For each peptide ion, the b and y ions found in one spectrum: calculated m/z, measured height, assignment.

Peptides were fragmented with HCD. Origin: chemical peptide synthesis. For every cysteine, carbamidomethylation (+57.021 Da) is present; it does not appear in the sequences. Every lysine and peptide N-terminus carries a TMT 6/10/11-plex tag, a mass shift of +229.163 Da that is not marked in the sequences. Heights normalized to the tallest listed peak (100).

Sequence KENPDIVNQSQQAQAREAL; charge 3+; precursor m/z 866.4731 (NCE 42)
- 294.218 = 2 b1(2+)
- 358.739 = 8 b2(2+)
- 415.760 = 11 b3(2+)
- 464.287 = 4 b4(2+)
- 488.283 = 2 y4
- 521.800 = 100 b5(2+)
- 559.320 = 3 y5
- 578.342 = 11 b6(2+)
- 587.428 = 3 b1
- 627.877 = 4 b7(2+)
- 684.898 = 3 b8(2+)
- 687.378 = 2 y6
- 716.471 = 2 b2
- 758.416 = 4 y7
- 830.514 = 4 b3
- 884.453 = 2 y16(2+)
- 886.474 = 5 y8
- 1014.533 = 2 y9
- 1042.593 = 7 b5
- 1101.565 = 4 y10
- 1155.677 = 1 b6
- 1229.623 = 1 y11
- 1343.666 = 2 y12
- 1442.735 = 1 y13

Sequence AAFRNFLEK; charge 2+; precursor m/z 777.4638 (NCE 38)
- 301.207 = 14 b1
- 372.244 = 14 b2
- 376.276 = 100 y1
- 505.318 = 10 y2
- 518.311 = 3 y6(2+)
- 519.313 = 7 b3
- 589.830 = 5 b8(2+)
- 591.845 = 3 y7(2+)
- 618.402 = 9 y3
- 627.364 = 3 y8(2+)
- 675.414 = 13 b4
- 765.471 = 11 y4
- 789.457 = 6 b5
- 879.514 = 15 y5
- 1178.652 = 20 b8
- 1253.720 = 4 y8

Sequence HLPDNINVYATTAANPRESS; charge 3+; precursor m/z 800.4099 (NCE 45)
- 240.660 = 2 b2(2+)
- 289.187 = 2 b3(2+)
- 346.700 = 28 b4(2+)
- 367.229 = 83 b1
- 403.722 = 66 b5(2+)
- 460.264 = 22 b6(2+)
- 478.226 = 2 y4
- 480.313 = 100 b2
- 517.285 = 16 b7(2+)
- 566.819 = 6 b8(2+)
- 575.278 = 18 y5
- 689.321 = 5 y6
- 692.393 = 18 b4
- 760.358 = 9 y7
- 806.436 = 31 b5
- 831.396 = 8 y8
- 919.520 = 4 b6
- 932.443 = 6 y9
- 1104.528 = 5 y11
- 1267.591 = 3 y12

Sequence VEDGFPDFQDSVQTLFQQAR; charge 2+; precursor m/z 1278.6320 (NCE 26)
- 175.119 = 6 y1
- 246.156 = 3 y2
- 329.239 = 13 b1
- 374.215 = 4 y3
- 458.281 = 13 b2
- 502.273 = 7 y4
- 573.308 = 100 b3
- 630.330 = 9 b4
- 649.342 = 10 y5
- 762.426 = 4 y6
- 777.398 = 49 b5
- 863.473 = 7 y7
- 890.437 = 3 y15(2+)
- 989.478 = 39 b7
- 991.532 = 7 y8
- 1136.546 = 3 b8
- 1177.632 = 35 y10
- 1264.605 = 4 b9
- 1292.659 = 4 y11
- 1379.632 = 19 b10
- 1420.718 = 1 y12
- 1565.732 = 2 b12
- 1567.786 = 12 y13
- 1693.791 = 1 b13
- 1779.866 = 7 y15
- 1983.956 = 4 y17

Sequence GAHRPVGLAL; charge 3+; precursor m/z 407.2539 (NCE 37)
- 132.102 = 56 y1
- 203.139 = 14 y2
- 248.147 = 2 b3(2+)
- 287.192 = 2 b1
- 326.198 = 18 b4(2+)
- 358.229 = 6 b2
- 374.724 = 3 b5(2+)
- 424.259 = 9 b6(2+)
- 452.769 = 100 b7(2+)
- 467.285 = 3 y9(2+)
- 509.311 = 38 b8(2+)
- 544.830 = 7 b9(2+)
- 651.389 = 2 b4
- 904.531 = 6 b7

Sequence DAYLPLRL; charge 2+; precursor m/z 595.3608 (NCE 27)
- 288.203 = 5 y2
- 345.197 = 44 b1
- 416.234 = 11 b2
- 498.340 = 14 y4
- 529.813 = 100 b7(2+)
- 579.298 = 24 b3
- 611.424 = 13 y5
- 692.382 = 83 b4
- 774.487 = 11 y6
- 845.524 = 34 y7
- 902.518 = 12 b6

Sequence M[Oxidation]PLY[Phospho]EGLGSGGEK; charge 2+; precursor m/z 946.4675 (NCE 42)
- 376.276 = 100 y1
- 377.206 = 70 b1
- 474.258 = 3 b2
- 505.318 = 20 y2
- 562.340 = 29 y3
- 587.342 = 5 b3
- 619.361 = 45 y4
- 706.393 = 32 y5
- 758.368 = 2 y12(2+)
- 763.415 = 66 y6
- 876.499 = 15 y7
- 933.520 = 42 y8
- 1062.563 = 16 y9
- 1305.593 = 6 y10
- 1515.729 = 8 y12

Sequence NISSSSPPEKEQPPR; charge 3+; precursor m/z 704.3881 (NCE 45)
- 175.119 = 32 y1
- 272.172 = 12 y2
- 344.213 = 100 b1
- 369.224 = 46 y3
- 457.297 = 44 b2
- 492.295 = 7 y6(2+)
- 497.283 = 41 y4
- 544.329 = 30 b3
- 605.343 = 9 y8(2+)
- 626.326 = 9 y5
- 631.361 = 29 b4
- 653.869 = 21 y9(2+)
- 697.385 = 3 y10(2+)
- 718.393 = 33 b5
- 740.901 = 1 y11(2+)
- 743.419 = 5 b10(2+)
- 784.418 = 7 y12(2+)
- 805.425 = 30 b6
- 807.941 = 5 b11(2+)
- 827.934 = 3 y13(2+)
- 871.970 = 1 b12(2+)
- 884.476 = 2 y14(2+)
- 920.496 = 2 b13(2+)
- 969.023 = 1 b14(2+)
- 983.584 = 9 y6
- 1112.626 = 5 y7
- 1128.573 = 4 b9
- 1209.679 = 18 y8
- 1306.732 = 20 y9
- 1393.764 = 4 y10
- 1480.796 = 5 y11
- 1567.828 = 3 y12
- 1654.860 = 4 y13